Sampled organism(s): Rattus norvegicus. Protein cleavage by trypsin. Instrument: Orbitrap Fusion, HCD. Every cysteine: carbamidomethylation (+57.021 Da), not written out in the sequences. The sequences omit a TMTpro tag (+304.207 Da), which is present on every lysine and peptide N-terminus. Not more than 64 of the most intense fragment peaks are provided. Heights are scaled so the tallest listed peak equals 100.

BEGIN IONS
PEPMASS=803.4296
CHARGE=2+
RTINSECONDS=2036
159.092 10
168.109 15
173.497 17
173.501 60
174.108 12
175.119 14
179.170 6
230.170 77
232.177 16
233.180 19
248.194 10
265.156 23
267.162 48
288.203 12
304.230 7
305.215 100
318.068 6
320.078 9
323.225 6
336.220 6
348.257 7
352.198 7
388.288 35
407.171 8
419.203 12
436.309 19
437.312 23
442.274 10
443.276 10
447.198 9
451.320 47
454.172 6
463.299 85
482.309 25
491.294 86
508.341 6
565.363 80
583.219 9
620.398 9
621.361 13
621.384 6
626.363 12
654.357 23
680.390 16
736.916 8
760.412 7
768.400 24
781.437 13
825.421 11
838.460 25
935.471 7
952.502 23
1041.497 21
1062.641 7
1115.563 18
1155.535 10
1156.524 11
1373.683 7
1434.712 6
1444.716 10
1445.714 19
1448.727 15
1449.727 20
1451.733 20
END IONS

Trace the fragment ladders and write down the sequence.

With a charge of 2+, the precursor at m/z 803.4296 amounts to 1604.845 Da as a neutral molecule.

y ladder from the C-terminus, baseline water + proton = 19.018:
y1 451.320: +432.302 = K(+304.21)
y2 565.363: +114.043 = N
y3 680.390: +115.027 = D
y4 781.437: +101.047 = T
y5 838.460: +57.023 = G
y6 952.502: +114.042 = N
y7 1115.563: +163.061 = Y
From: last y ion; to: whole peptide (MH+); difference: 490.29 = W with the terminal +304.21

The b-ion series, read from the N-terminus, with a start of 1.007 (one proton):
b1 491.294: +490.287 = W with the terminal +304.21
b2 654.357: +163.063 = Y
b3 768.400: +114.043 = N
b4 825.421: +57.021 = G
b6 1041.497: +216.076 = a gap, perhaps D + T, or E + S
b7 1155.535: +114.038 = N
Final b -> MH+ less water: 432.31 = K(+304.21)

Assigned peptide WYNGTDNK, theoretical mass 1604.844 Da.

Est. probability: 99%
Ion assignments: y(1)+ (451.32) | y(2)+ (565.36) | y(3)+ (680.39) | y(4)+ (781.44) | y(5)+ (838.46) | y(6)+ (952.50) | y(7)+ (1115.56) | b(1)+ (491.29) | b(2)+ (654.36) | b(3)+ (768.40) | b(4)+ (825.42) | b(6)+ (1041.50) | b(7)+ (1155.54) | y(6)-NH3+ (935.47) | a(1)+ (463.30) | a(2)+ (626.36) | imm. W (159.09) | intact tag (305.22)